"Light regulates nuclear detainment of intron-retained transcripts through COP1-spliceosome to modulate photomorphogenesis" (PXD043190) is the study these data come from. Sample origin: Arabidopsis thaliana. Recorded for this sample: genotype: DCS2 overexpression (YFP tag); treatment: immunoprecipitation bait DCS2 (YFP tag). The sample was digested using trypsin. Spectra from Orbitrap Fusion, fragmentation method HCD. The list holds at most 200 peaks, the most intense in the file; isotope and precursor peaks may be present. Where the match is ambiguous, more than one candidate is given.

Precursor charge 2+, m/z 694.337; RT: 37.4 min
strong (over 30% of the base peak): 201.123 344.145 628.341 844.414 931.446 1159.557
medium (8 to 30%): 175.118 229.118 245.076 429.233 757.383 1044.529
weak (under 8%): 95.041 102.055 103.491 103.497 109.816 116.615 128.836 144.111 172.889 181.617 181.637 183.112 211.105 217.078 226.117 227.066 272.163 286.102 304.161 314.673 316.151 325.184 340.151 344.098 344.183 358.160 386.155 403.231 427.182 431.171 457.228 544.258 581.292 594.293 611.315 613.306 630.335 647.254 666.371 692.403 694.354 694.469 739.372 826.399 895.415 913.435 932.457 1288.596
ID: VEDISSEPQVER (99%)
Chemical formula: C57H94N16O24
Explained intensity: 87%
Bond coverage: 10 of 11
Neutral mass: 1386.659 Da
Fragment assignments: 102.06 immonium E; 175.12 y1; 201.12 a2; 211.11 b2-H2O; 226.12 internal-PQ; 227.07 internal-ED-H2O; 229.12 b2; 245.08 internal-ED; 304.16 y2; 316.15 a3; 325.18 internal-PQV; 340.15 internal-EDI-H2O; 344.15 b3; 358.16 internal-EDI; 403.23 y3; 429.23 a4; 457.23 b4; 544.26 b5; 611.32 y5-NH3; 628.34 y5; 739.37 y6-H2O; 757.38 y6; 826.40 y7-H2O; 844.41 y7; 913.44 y8-H2O; 931.45 y8; 932.46 y8 iso1; 1044.53 y9; 1159.56 y10; 1288.60 y11